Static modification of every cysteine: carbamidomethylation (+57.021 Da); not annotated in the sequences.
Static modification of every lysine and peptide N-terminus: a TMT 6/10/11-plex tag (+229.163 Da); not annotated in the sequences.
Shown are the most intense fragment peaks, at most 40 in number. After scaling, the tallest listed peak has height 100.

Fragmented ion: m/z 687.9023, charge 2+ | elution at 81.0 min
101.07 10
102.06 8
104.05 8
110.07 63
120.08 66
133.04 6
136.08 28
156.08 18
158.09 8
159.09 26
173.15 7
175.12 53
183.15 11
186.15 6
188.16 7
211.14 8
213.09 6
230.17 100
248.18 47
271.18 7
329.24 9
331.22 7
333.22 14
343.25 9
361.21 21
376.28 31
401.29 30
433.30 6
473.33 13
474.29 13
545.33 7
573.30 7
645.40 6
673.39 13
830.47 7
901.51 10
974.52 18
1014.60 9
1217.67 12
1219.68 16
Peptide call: MLAGAVSDLLR
Chance of being right: 0.99
Other contenders: none
Monoisotopic mass: 1373.7904 Da
Error: -0.2 ppm
Explained intensity: 42%
Bonds covered: 6 of 10
Protein match: Talin 2 (TLN2, A0A669DFJ1)
Location: 619-629
Neutral mass: 1373.790 Da
Residues whose order the peaks leave open: G4-A5, V6-D8
Ion assignments:
  175.12 y1
  401.29 y3
  830.47 y8
  901.51 y9
  1014.60 y10
  361.21 b1
  474.29 b2
  545.33 b3
  673.39 b5
  974.52 b8
  158.09 y1-NH3
  271.18 y2-NH3
  333.22 a1
  104.05 Imm-M
  230.17 whole tag

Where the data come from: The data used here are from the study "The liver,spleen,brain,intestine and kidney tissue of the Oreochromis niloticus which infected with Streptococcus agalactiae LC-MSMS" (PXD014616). Biological source: Oreochromis niloticus niloticus. The sample: fraction: 10. The protein sample was treated with trypsin for digestion. MS/MS on Q Exactive, fragmentation by HCD.